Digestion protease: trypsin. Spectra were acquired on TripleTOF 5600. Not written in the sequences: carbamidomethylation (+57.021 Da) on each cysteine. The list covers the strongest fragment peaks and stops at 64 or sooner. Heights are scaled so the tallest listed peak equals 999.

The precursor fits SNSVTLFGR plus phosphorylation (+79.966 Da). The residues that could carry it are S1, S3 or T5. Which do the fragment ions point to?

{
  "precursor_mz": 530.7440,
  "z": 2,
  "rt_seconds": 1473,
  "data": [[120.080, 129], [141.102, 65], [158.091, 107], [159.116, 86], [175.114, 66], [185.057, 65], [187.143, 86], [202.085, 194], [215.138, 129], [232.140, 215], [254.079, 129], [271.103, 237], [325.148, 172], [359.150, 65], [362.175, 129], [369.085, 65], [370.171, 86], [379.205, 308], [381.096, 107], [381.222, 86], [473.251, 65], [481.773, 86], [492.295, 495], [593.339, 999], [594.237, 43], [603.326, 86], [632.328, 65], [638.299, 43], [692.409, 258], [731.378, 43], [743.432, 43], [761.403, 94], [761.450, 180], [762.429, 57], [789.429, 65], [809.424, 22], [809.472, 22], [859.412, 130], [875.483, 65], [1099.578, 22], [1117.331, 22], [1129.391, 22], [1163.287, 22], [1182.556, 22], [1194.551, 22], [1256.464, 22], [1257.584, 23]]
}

The position is S3, as in SNS[+79.9663]VTLFGR. The signal assigned to b2 at 202.085 and y7 at 859.412 is compatible with S3 and not with S1. Ion(s) b3 at 369.085, y5 at 593.339 and y6 at 692.409: match for S3, no match for T5.

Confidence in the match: 99%
Matched peaks:
m/z 120.080: imm F
m/z 158.091: y1-17
m/z 185.057: b2-17
m/z 187.143: int. TL-28
m/z 202.085: b2
m/z 215.138: int. TL
m/z 232.140: y2
m/z 271.103: b3-98
m/z 362.175: y3-17
m/z 369.085: b3
m/z 370.171: b4-98
m/z 379.205: y3
m/z 381.222: y7-98^2
m/z 492.295: y4
m/z 593.339: y5
m/z 692.409: y6
m/z 731.378: b7-98
m/z 859.412: y7
m/z 875.483: y8-98